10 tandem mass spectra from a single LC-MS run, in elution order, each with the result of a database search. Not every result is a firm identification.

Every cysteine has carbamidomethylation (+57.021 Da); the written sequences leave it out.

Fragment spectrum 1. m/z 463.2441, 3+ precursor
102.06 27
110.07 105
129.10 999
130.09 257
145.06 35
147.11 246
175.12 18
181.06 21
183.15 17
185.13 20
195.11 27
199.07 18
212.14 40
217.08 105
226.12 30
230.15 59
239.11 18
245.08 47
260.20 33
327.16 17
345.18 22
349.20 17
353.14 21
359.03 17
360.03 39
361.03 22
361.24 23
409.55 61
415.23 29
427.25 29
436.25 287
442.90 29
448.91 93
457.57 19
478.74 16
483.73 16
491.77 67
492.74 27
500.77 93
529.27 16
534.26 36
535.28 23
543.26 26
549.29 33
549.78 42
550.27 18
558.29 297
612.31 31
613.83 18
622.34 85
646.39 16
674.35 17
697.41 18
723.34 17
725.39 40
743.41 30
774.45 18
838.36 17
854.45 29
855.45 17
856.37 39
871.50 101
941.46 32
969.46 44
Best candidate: [Carbamyl]-TKDEPQRETLK
Certainty: high, 99%
Not ruled out: -
Molecular formula: C57H98N18O22
Source protein: CD9 antigen (CD9, P21926)
Position in protein: 134-144
Stretches of unproven order: R7-E8
Annotated peaks:
102.06 27 Imm-E
110.07 105 unassigned
129.10 999 y1-H2O
130.09 257 y1-NH3
145.06 35 b1
147.11 246 y1
175.12 18 unassigned
181.06 21 unassigned
183.15 17 unassigned
185.13 20 unassigned
195.11 27 unassigned
199.07 18 unassigned
212.14 40 unassigned
217.08 105 int(DE-CO)
226.12 30 int(PQ)
230.15 59 unassigned
239.11 18 unassigned
245.08 47 int(DE)
260.20 33 y2
327.16 17 unassigned
345.18 22 unassigned
349.20 17 unassigned
353.14 21 unassigned
359.03 17 unassigned
360.03 39 unassigned
361.03 22 unassigned
361.24 23 y3
409.55 61 unassigned
415.23 29 y10+++
427.25 29 y7-H2O++
436.25 287 y7++
442.90 29 unassigned
448.91 93 unassigned
457.57 19 p-NH3+++
478.74 16 unassigned
483.73 16 unassigned
491.77 67 y8-H2O++
492.74 27 unassigned
500.77 93 y8++
529.27 16 unassigned
534.26 36 unassigned
535.28 23 unassigned
543.26 26 unassigned
549.29 33 unassigned
549.78 42 unassigned
550.27 18 unassigned
558.29 297 y9++
612.31 31 b10-H2O++
613.83 18 y10-NH3++
622.34 85 y10++
646.39 16 y5
674.35 17 unassigned
697.41 18 unassigned
723.34 17 unassigned
725.39 40 int(PQRETL)
743.41 30 unassigned
774.45 18 y6
838.36 17 unassigned
854.45 29 unassigned
855.45 17 unassigned
856.37 39 unassigned
871.50 101 y7
941.46 32 unassigned
969.46 44 unassigned

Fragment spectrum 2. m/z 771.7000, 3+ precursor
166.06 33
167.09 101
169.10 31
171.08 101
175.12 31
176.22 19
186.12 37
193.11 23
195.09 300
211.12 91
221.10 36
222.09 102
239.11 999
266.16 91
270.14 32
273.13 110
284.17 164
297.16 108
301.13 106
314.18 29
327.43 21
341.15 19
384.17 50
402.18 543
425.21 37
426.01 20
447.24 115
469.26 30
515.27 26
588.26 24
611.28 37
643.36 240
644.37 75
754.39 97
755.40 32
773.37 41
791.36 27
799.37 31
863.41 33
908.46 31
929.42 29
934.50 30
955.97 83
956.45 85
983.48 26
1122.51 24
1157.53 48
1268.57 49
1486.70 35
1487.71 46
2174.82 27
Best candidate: THYPAQQGEYQTHQPVYHK picked at isotope +1
Certainty: fairly high, 90%
Not ruled out: -
Molecular formula: C104H146N30O31
Source protein: BAG family molecular chaperone regulator 3 (BAG3, O95817)
Position in protein: 231-249
Stretches of unproven order: T1-H2, P4-Q7, G8-Y10, Q11-Q14, P15-V16, H18-K19
Annotated peaks:
166.06 33 unassigned
167.09 101 unassigned
169.10 31 int(PA)
171.08 101 unassigned
175.12 31 unassigned
176.22 19 unassigned
186.12 37 unassigned
193.11 23 unassigned
195.09 300 unassigned
211.12 91 a2
221.10 36 b2-H2O
222.09 102 unassigned
239.11 999 b2
266.16 91 y2-H2O
270.14 32 unassigned
273.13 110 int(HY-CO)
284.17 164 y2
297.16 108 int(PAQ)
301.13 106 int(HY)
314.18 29 unassigned
327.43 21 unassigned
341.15 19 unassigned
384.17 50 b3-H2O
402.18 543 b3
425.21 37 unassigned
426.01 20 unassigned
447.24 115 y3
469.26 30 unassigned
515.27 26 unassigned
588.26 24 b10++
611.28 37 int(PAQQGE)
643.36 240 y5
644.37 75 unassigned
754.39 97 y6-NH3
755.40 32 unassigned
773.37 41 unassigned
791.36 27 unassigned
799.37 31 y13-NH3++
863.41 33 unassigned
908.46 31 unassigned
929.42 29 unassigned
934.50 30 unassigned
955.97 83 y16++
956.45 85 unassigned
983.48 26 unassigned
1122.51 24 unassigned
1157.53 48 unassigned
1268.57 49 unassigned
1486.70 35 y12
1487.71 46 y12 isotope
2174.82 27 unassigned

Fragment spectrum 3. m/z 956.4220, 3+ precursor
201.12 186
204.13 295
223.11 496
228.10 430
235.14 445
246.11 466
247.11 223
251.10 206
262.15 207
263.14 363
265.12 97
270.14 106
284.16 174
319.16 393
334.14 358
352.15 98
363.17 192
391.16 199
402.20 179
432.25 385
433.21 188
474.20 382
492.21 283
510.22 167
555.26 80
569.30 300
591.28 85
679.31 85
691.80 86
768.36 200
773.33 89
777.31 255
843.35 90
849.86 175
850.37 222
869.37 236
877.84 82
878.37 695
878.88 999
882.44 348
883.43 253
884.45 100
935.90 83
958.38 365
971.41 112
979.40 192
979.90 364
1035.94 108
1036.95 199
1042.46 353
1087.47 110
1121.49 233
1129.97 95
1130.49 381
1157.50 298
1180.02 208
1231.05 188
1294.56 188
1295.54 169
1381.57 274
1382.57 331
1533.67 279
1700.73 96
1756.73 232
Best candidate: SASYTVSTISDGPGYSHDCPSEHLN[Deamidated]GK
Certainty: high, 99%
Not ruled out: -
Molecular formula: C120H179N33O47S
Source protein: Calcitonin gene-related peptide type 1 receptor (CALCRL, Q16602)
Position in protein: 418-444
Stretches of unproven order: S1-S3, Y4-T5, V6-T8, S10-D11, P13-Y15, C19-E22, G26-K27
Annotated peaks:
201.12 186 int(TV)
204.13 295 y2
223.11 496 int(SY-CO)
228.10 430 b3-H2O
235.14 445 unassigned
246.11 466 b3
247.11 223 int(YT-H2O)
251.10 206 int(SY)
262.15 207 unassigned
263.14 363 unassigned
265.12 97 int(YT)
270.14 106 unassigned
284.16 174 unassigned
319.16 393 y3
334.14 358 int(SYT-H2O)
352.15 98 int(SYT)
363.17 192 unassigned
391.16 199 b4-H2O
402.20 179 unassigned
432.25 385 y4
433.21 188 y8-NH3++
474.20 382 unassigned
492.21 283 b5-H2O
510.22 167 b5
555.26 80 unassigned
569.30 300 y5
591.28 85 b6-H2O
679.31 85 unassigned
691.80 86 unassigned
768.36 200 y7-NH3
773.33 89 unassigned
777.31 255 unassigned
843.35 90 unassigned
849.86 175 y15++
850.37 222 y15++ isotope
869.37 236 y16-H2O++
877.84 82 unassigned
878.37 695 y16++
878.88 999 y16++ isotope
882.44 348 unassigned
883.43 253 unassigned
884.45 100 unassigned
935.90 83 unassigned
958.38 365 unassigned
971.41 112 unassigned
979.40 192 y18++
979.90 364 y18++ isotope
1035.94 108 y19++
1036.95 199 unassigned
1042.46 353 y9
1087.47 110 unassigned
1121.49 233 unassigned
1129.97 95 unassigned
1130.49 381 unassigned
1157.50 298 y10
1180.02 208 unassigned
1231.05 188 unassigned
1294.56 188 y11
1295.54 169 unassigned
1381.57 274 y12
1382.57 331 y12 isotope
1533.67 279 unassigned
1700.73 96 unassigned
1756.73 232 unassigned

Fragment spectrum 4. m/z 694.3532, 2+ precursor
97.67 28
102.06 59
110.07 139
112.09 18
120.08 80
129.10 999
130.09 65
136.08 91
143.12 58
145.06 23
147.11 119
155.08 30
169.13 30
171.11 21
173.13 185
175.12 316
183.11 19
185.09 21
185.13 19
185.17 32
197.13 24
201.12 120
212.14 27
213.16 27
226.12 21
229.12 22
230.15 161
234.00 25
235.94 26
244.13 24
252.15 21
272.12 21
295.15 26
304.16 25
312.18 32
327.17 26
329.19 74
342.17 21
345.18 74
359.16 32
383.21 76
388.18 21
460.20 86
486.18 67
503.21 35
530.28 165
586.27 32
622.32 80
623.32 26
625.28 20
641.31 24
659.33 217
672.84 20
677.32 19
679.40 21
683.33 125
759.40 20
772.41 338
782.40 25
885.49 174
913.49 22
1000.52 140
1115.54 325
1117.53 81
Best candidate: [Carbamyl]-TKDDIIEFAHR
Certainty: high, 99%
Not ruled out: -
Molecular formula: C60H94N18O20
Source protein: Protein disulfide-isomerase TMX3 (TMX3, Q96JJ7)
Position in protein: 118-128
Stretches of unproven order: none
Annotated peaks:
97.67 28 unassigned
102.06 59 Imm-E
110.07 139 Imm-H
112.09 18 Imm-R-NH3
120.08 80 Imm-F
129.10 999 unassigned
130.09 65 unassigned
136.08 91 unassigned
143.12 58 unassigned
145.06 23 b1
147.11 119 unassigned
155.08 30 unassigned
169.13 30 unassigned
171.11 21 unassigned
173.13 185 unassigned
175.12 316 y1
183.11 19 unassigned
185.09 21 unassigned
185.13 19 unassigned
185.17 32 unassigned
197.13 24 unassigned
201.12 120 int(DI-CO)
212.14 27 unassigned
213.16 27 unassigned
226.12 21 unassigned
229.12 22 int(DI)
230.15 161 unassigned
234.00 25 unassigned
235.94 26 unassigned
244.13 24 int(KD)
252.15 21 unassigned
272.12 21 unassigned
295.15 26 y2-NH3
304.16 25 unassigned
312.18 32 y2
327.17 26 unassigned
329.19 74 unassigned
342.17 21 unassigned
345.18 74 unassigned
359.16 32 int(KDD)
383.21 76 y3
388.18 21 b3
460.20 86 unassigned
486.18 67 b4-NH3
503.21 35 b4
530.28 165 y4
586.27 32 unassigned
622.32 80 y10++
623.32 26 unassigned
625.28 20 unassigned
641.31 24 y5-H2O
659.33 217 y5
672.84 20 unassigned
677.32 19 unassigned
679.40 21 unassigned
683.33 125 unassigned
759.40 20 unassigned
772.41 338 y6
782.40 25 unassigned
885.49 174 y7
913.49 22 unassigned
1000.52 140 y8
1115.54 325 y9
1117.53 81 unassigned

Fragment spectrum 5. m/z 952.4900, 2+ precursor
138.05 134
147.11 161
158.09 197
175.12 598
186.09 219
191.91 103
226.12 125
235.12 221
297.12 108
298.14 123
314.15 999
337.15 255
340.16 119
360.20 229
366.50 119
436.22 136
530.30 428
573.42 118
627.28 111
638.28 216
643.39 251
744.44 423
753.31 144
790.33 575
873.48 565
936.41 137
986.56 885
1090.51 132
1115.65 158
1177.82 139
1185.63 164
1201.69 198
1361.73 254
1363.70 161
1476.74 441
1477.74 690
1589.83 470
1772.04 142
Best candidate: NAQLDCSKLETLGIGQR picked at isotope +1
Certainty: fairly high, 90%
Not ruled out: -
Molecular formula: C78H135N25O28S
Source protein: Methionine adenosyltransferase 2 subunit beta (MAT2B, Q9NZL9)
Position in protein: 292-308
Stretches of unproven order: N1-A2, S7-K8, G13-I14, G15-Q16
Annotated peaks:
138.05 134 unassigned
147.11 161 unassigned
158.09 197 a2
175.12 598 y1
186.09 219 b2
191.91 103 unassigned
226.12 125 unassigned
235.12 221 unassigned
297.12 108 b3-NH3
298.14 123 unassigned
314.15 999 b3
337.15 255 unassigned
340.16 119 unassigned
360.20 229 y3
366.50 119 unassigned
436.22 136 unassigned
530.30 428 y5
573.42 118 unassigned
627.28 111 unassigned
638.28 216 unassigned
643.39 251 y6
744.44 423 y7
753.31 144 unassigned
790.33 575 unassigned
873.48 565 y8
936.41 137 unassigned
986.56 885 y9
1090.51 132 unassigned
1115.65 158 unassigned
1177.82 139 unassigned
1185.63 164 unassigned
1201.69 198 y11
1361.73 254 y12
1363.70 161 unassigned
1476.74 441 y13
1477.74 690 y13 isotope
1589.83 470 y14
1772.04 142 unassigned

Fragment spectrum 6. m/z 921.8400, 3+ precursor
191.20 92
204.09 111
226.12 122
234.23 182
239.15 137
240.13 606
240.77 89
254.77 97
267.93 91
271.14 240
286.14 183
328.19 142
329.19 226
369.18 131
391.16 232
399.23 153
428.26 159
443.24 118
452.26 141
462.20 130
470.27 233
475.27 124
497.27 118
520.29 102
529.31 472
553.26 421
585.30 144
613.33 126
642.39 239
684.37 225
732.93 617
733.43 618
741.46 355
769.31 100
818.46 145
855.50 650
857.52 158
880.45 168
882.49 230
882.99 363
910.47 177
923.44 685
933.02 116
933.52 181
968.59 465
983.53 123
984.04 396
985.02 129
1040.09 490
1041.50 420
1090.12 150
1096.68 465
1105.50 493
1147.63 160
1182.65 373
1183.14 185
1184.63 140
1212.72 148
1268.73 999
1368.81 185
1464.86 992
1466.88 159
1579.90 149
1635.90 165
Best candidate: AAQKADVLTTGAGN[Deamidated]PVGDKLNVITVGPR
Certainty: low, 60%
Not ruled out: AAQKADVLTTGAGNPVGDKLNVITVGPR picked at isotope +1 - very low, 35%
Source protein: Catalase (CAT, P04040)
Position in protein: 20-47
Annotated peaks, assuming the first:
191.20 92 unassigned
204.09 111 unassigned
226.12 122 unassigned
234.23 182 unassigned
239.15 137 unassigned
240.13 606 unassigned
240.77 89 unassigned
254.77 97 unassigned
267.93 91 unassigned
271.14 240 b3
286.14 183 int(ADV)
328.19 142 unassigned
329.19 226 y3
369.18 131 int(GN[Deamidated]PV)
391.16 232 unassigned
399.23 153 b4
428.26 159 y4
443.24 118 unassigned
452.26 141 b5-H2O
462.20 130 unassigned
470.27 233 b5
475.27 124 unassigned
497.27 118 int(PVGDK)
520.29 102 unassigned
529.31 472 y5
553.26 421 unassigned
585.30 144 b6
613.33 126 unassigned
642.39 239 y6
684.37 225 b7
732.93 617 y14++
733.43 618 y14++ isotope
741.46 355 y7
769.31 100 unassigned
818.46 145 unassigned
855.50 650 y8
857.52 158 unassigned
880.45 168 unassigned
882.49 230 unassigned
882.99 363 y18++
910.47 177 unassigned
923.44 685 unassigned
933.02 116 unassigned
933.52 181 y19++
968.59 465 y9
983.53 123 unassigned
984.04 396 y20++
985.02 129 unassigned
1040.09 490 unassigned
1041.50 420 unassigned
1090.12 150 y22++
1096.68 465 y10
1105.50 493 unassigned
1147.63 160 y23++
1182.65 373 unassigned
1183.14 185 y24++
1184.63 140 b13
1212.72 148 unassigned
1268.73 999 y12
1368.81 185 unassigned
1464.86 992 y14
1466.88 159 unassigned
1579.90 149 y15
1635.90 165 unassigned

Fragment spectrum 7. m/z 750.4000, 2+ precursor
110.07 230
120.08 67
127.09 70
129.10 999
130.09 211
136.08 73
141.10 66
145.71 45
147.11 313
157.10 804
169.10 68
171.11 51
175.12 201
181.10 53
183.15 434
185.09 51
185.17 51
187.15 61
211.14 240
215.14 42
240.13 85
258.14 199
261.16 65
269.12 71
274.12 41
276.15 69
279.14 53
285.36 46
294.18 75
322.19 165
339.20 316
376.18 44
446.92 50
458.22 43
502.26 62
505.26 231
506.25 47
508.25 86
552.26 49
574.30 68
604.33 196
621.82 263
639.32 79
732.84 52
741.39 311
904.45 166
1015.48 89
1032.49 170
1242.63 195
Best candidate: [Carbamyl]-LTPLQYHVTQEK
Certainty: high, 99%
Not ruled out: -
Molecular formula: C67H106N18O21
Source protein: Methionine-R-sulfoxide reductase B3 (MSRB3, Q8IXL7)
Position in protein: 54-65
Stretches of unproven order: P3-L4, T9-Q10
Annotated peaks:
110.07 230 Imm-H
120.08 67 unassigned
127.09 70 unassigned
129.10 999 a1
130.09 211 y1-NH3
136.08 73 Imm-Y
141.10 66 unassigned
145.71 45 unassigned
147.11 313 y1
157.10 804 b1
169.10 68 unassigned
171.11 51 unassigned
175.12 201 unassigned
181.10 53 unassigned
183.15 434 int(PL-CO)
185.09 51 unassigned
185.17 51 unassigned
187.15 61 unassigned
211.14 240 int(PL)
215.14 42 unassigned
240.13 85 b2-H2O
258.14 199 b2
261.16 65 unassigned
269.12 71 unassigned
274.12 41 unassigned
276.15 69 y2
279.14 53 unassigned
285.36 46 unassigned
294.18 75 unassigned
322.19 165 unassigned
339.20 316 int(PLQ)
376.18 44 unassigned
446.92 50 unassigned
458.22 43 int(VTQE)
502.26 62 int(PLQY)
505.26 231 y4
506.25 47 unassigned
508.25 86 y8-NH3++
552.26 49 unassigned
574.30 68 unassigned
604.33 196 y5
621.82 263 y10++
639.32 79 int(PLQYH)
732.84 52 unassigned
741.39 311 y6
904.45 166 y7
1015.48 89 y8-NH3
1032.49 170 y8
1242.63 195 y10

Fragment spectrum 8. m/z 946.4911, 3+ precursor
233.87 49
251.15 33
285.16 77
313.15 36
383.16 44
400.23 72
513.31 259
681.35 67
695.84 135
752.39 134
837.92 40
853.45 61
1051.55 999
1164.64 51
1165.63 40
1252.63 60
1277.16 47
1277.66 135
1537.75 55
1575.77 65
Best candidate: [Carbamyl]-QLPSAGPDKNLVTGDHIPTPQDLPQR
Certainty: low, 60%
Not ruled out: -
Annotated peaks:
233.87 49 unassigned
251.15 33 int(HI)
285.16 77 b2
313.15 36 int(PSAG)
383.16 44 unassigned
400.23 72 y3
513.31 259 y4
681.35 67 unassigned
695.84 135 unassigned
752.39 134 unassigned
837.92 40 unassigned
853.45 61 y7
1051.55 999 y9
1164.64 51 y10
1165.63 40 unassigned
1252.63 60 unassigned
1277.16 47 y24++
1277.66 135 y24++ isotope
1537.75 55 unassigned
1575.77 65 unassigned

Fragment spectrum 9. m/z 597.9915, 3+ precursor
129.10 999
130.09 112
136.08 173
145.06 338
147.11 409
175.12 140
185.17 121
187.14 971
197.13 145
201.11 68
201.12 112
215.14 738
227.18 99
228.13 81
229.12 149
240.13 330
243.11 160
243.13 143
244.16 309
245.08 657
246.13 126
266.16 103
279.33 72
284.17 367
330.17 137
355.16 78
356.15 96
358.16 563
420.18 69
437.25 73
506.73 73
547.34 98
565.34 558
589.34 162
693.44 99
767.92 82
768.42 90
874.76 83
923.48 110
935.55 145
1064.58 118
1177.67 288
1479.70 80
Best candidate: [Carbamyl]-TLDEILENQKPALHK
Certainty: high, 99%
Not ruled out: -
Molecular formula: C78H130N22O26
Source protein: Utrophin (UTRN, P46939)
Position in protein: 952-966
Stretches of unproven order: D3-I5, N8-Q9, P11-L13
Annotated peaks:
129.10 999 y1-H2O
130.09 112 y1-NH3
136.08 173 unassigned
145.06 338 b1
147.11 409 y1
175.12 140 unassigned
185.17 121 unassigned
187.14 971 unassigned
197.13 145 unassigned
201.11 68 unassigned
201.12 112 unassigned
215.14 738 unassigned
227.18 99 unassigned
228.13 81 unassigned
229.12 149 unassigned
240.13 330 b2-H2O
243.11 160 unassigned
243.13 143 unassigned
244.16 309 unassigned
245.08 657 unassigned
246.13 126 unassigned
266.16 103 y2-H2O
279.33 72 unassigned
284.17 367 y2
330.17 137 unassigned
355.16 78 b3-H2O
356.15 96 unassigned
358.16 563 int(LDE)
420.18 69 unassigned
437.25 73 unassigned
506.73 73 unassigned
547.34 98 unassigned
565.34 558 y5
589.34 162 y10++
693.44 99 y6
767.92 82 y13++
768.42 90 unassigned
874.76 83 unassigned
923.48 110 unassigned
935.55 145 y8
1064.58 118 y9
1177.67 288 y10
1479.70 80 unassigned

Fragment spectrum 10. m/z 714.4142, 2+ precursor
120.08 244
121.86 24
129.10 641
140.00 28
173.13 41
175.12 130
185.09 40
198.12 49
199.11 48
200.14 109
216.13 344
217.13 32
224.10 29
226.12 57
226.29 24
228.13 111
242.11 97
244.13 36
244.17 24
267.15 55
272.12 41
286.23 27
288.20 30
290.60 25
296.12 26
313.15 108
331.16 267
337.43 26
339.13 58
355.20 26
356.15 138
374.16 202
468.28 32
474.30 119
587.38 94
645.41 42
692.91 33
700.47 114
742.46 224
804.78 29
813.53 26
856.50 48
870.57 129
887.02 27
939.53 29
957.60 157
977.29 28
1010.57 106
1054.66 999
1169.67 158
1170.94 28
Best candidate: [Carbamyl]-SKDPSGLLISVIR
Certainty: high, 99%
Not ruled out: -
Molecular formula: C62H110N18O20
Source protein: Exocyst complex component 4 (EXOC4, Q96A65)
Position in protein: 17-29
Stretches of unproven order: S1-K2, G6-L7, S10-V11
Annotated peaks:
120.08 244 unassigned
121.86 24 unassigned
129.10 641 unassigned
140.00 28 unassigned
173.13 41 unassigned
175.12 130 y1
185.09 40 int(PS)
198.12 49 unassigned
199.11 48 unassigned
200.14 109 unassigned
216.13 344 int(KD-CO)
217.13 32 int(KD-CO) isotope
224.10 29 unassigned
226.12 57 unassigned
226.29 24 unassigned
228.13 111 unassigned
242.11 97 b2-NH3
244.13 36 int(KD)
244.17 24 unassigned
267.15 55 unassigned
272.12 41 unassigned
286.23 27 unassigned
288.20 30 y2
290.60 25 unassigned
296.12 26 unassigned
313.15 108 unassigned
331.16 267 unassigned
337.43 26 unassigned
339.13 58 unassigned
355.20 26 unassigned
356.15 138 b3-H2O
374.16 202 b3
468.28 32 int(PSGLL)
474.30 119 y4
587.38 94 y5
645.41 42 unassigned
692.91 33 unassigned
700.47 114 y6
742.46 224 unassigned
804.78 29 unassigned
813.53 26 unassigned
856.50 48 unassigned
870.57 129 y8
887.02 27 unassigned
939.53 29 unassigned
957.60 157 y9
977.29 28 unassigned
1010.57 106 unassigned
1054.66 999 y10
1169.67 158 y11
1170.94 28 unassigned

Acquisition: Species of origin: Homo sapiens. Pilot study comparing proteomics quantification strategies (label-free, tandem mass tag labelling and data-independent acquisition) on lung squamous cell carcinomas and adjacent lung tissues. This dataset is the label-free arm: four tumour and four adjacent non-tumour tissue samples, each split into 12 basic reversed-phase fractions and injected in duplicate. Experimental condition: material: lung tissue; clinical group: adjacent non-tumor lung; method: label-free LC-MS/MS, Q Exactive, basic reversed-phase fractionation; fraction: bRPLC fraction 07. The peptides result from digestion with trypsin. MS2 fragmentation method: HCD.